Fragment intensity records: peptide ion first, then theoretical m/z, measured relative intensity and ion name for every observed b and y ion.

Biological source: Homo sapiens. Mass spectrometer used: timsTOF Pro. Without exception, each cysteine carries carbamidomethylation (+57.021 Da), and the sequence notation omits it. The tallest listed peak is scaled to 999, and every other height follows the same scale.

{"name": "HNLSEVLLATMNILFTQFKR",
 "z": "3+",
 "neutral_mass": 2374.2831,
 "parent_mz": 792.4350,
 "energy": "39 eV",
 "peak_list": [[539.798, 838, "b10++"], [578.341, 999, "y4+"], [679.389, 687, "y5+"], [680.336, 387, "b6+"], [793.420, 107, "b7+"], [826.457, 698, "y6+"], [906.504, 580, "b8+"], [939.541, 451, "y7+"], [977.541, 719, "b9+"], [1062.598, 236, "y18++"], [1078.589, 473, "b10+"]]}

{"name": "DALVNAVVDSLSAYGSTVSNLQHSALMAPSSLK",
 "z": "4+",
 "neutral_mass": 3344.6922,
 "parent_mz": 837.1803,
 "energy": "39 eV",
 "peak_list": [[300.155, 474, "b3+"], [399.224, 456, "b4+"], [434.261, 353, "y4+"], [513.267, 612, "b5+"], [531.314, 491, "y5+"], [584.304, 388, "b6+"], [602.351, 482, "y6+"], [683.372, 439, "b7+"], [782.441, 491, "b8+"], [792.414, 999, "y15++"], [846.475, 267, "y8+"], [964.499, 878, "y19++"], [1004.544, 172, "y10+"], [1097.584, 491, "b11+"], [1125.065, 388, "y22++"]]}

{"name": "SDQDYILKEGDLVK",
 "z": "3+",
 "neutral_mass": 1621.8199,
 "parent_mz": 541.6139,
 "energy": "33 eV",
 "peak_list": [[246.181, 340, "y2+"], [359.265, 301, "y3+"], [446.152, 288, "b4+"], [474.292, 519, "y4+"], [507.813, 551, "y9++"], [531.314, 384, "y5+"], [589.345, 692, "y10++"], [660.356, 999, "y6+"], [768.401, 519, "y13++"], [788.451, 461, "y7+"], [1014.619, 327, "y9+"]]}

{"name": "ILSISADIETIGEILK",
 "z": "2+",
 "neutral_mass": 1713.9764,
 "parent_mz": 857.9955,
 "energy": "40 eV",
 "peak_list": [[227.175, 495, "b2+"], [260.197, 621, "y2+"], [314.207, 999, "b3+"], [373.281, 410, "y3+"], [427.292, 370, "b4+"], [502.324, 191, "y4+"], [514.324, 329, "b5+"], [559.345, 654, "y5+"], [585.361, 248, "b6+"], [672.429, 638, "y6+"], [700.388, 638, "b7+"], [773.477, 471, "y7+"], [813.472, 235, "b8+"], [902.519, 581, "y8+"], [942.514, 378, "b9+"], [1015.603, 727, "y9+"], [1043.562, 223, "b10+"], [1130.630, 264, "y10+"], [1156.646, 244, "b11+"], [1201.667, 471, "y11+"], [1288.699, 569, "y12+"], [1342.710, 260, "b13+"], [1401.784, 349, "y13+"], [1488.816, 244, "y14+"]]}

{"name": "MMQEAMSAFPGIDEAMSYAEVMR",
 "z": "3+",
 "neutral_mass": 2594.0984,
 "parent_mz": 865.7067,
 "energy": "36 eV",
 "peak_list": [[306.159, 663, "y2+"], [391.147, 67, "b3+"], [405.228, 507, "y3+"], [520.189, 634, "b4+"], [534.270, 447, "y4+"], [591.227, 470, "b5+"], [605.308, 768, "y5+"], [722.267, 701, "b6+"], [768.371, 373, "y6+"], [784.858, 999, "y14++"], [809.299, 537, "b7+"], [855.403, 268, "y7+"], [880.336, 626, "b8+"], [986.443, 418, "y8+"], [1027.405, 559, "b9+"], [1057.480, 395, "y9+"], [1181.479, 552, "b11+"], [1186.523, 403, "y10+"], [1301.550, 253, "y11+"]]}